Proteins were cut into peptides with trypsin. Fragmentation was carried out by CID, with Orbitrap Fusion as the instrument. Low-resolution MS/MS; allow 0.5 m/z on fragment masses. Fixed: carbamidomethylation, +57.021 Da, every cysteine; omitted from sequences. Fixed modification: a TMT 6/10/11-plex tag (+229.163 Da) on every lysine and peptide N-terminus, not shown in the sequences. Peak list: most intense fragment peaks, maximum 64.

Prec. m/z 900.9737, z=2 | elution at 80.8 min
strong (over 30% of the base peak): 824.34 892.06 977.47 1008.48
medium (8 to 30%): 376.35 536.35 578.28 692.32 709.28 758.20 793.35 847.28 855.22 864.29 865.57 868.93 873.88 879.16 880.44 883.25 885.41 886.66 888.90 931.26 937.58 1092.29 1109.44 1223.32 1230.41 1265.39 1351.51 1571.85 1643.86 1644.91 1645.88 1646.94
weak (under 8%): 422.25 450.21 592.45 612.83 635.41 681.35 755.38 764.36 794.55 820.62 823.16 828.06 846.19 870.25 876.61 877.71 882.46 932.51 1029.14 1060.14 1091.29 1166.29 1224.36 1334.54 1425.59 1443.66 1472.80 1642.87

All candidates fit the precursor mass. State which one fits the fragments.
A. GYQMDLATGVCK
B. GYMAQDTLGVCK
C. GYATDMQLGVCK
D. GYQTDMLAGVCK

Which one? A, GYQMDLATGVCK.

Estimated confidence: confident, 99%
Peak assignments: 376.35 y1 | 536.35 y2 | 635.41 y3 | 793.35 y5 | 864.29 y6 | 977.47 y7 | 1223.32 y9 | 1351.51 y10 | 758.20 y11(2+) | 450.21 b2 | 578.28 b3 | 709.28 b4 | 824.34 b5 | 937.58 b6 | 1008.48 b7 | 1109.44 b8 | 1166.29 b9 | 1265.39 b10 | 1425.59 b11 | 847.28 y6-17 | 1334.54 y10-17 | 1091.29 b8-18 | 422.25 a2 | 681.35 a4 | 692.32 y4 or b4-17 | 1092.29 y8 or b8-17 | 892.06 precursor-18(2+) | 1224.36 y9 M+1